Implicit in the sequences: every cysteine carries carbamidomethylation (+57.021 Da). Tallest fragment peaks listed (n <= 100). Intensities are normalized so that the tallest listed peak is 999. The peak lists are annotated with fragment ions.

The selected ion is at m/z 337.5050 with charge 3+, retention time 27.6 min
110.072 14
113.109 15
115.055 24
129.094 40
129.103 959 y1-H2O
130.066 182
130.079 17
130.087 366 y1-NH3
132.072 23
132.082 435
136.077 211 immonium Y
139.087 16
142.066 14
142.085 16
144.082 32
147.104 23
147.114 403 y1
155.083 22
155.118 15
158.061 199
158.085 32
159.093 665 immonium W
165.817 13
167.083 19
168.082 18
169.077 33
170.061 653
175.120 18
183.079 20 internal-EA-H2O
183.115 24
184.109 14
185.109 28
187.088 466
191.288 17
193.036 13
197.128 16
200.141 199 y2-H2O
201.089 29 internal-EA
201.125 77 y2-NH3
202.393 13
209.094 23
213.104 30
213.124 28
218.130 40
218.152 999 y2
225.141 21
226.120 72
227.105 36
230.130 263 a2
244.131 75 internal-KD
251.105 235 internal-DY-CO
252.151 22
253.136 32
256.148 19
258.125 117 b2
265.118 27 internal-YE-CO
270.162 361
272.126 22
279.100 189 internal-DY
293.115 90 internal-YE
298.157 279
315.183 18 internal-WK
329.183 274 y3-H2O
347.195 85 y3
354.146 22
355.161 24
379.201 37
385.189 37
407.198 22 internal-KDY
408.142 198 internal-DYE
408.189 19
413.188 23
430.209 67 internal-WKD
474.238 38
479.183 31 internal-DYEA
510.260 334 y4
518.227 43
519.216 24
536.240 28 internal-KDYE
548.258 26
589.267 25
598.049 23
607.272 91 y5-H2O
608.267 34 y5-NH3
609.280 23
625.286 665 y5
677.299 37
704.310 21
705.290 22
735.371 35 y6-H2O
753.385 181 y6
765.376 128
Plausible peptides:
1. AWKDYEAK (confidence 99%)
Modified residues: none; Molecular formula: C47H67N11O14; Precursor mass error: +6.2 ppm; Bonds covered: 6 of 7; From protein: Arf-GAP with SH3 domain, ANK repeat and PH domain-containing protein 3 (ASAP3, Q8TDY4); Location: 150-157; Taxon: Homo sapiens; Observed mass: 1009.493 Da

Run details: Sample: Homo sapiens. Protein digestion was performed with trypsin. How were the ions fragmented? By HCD.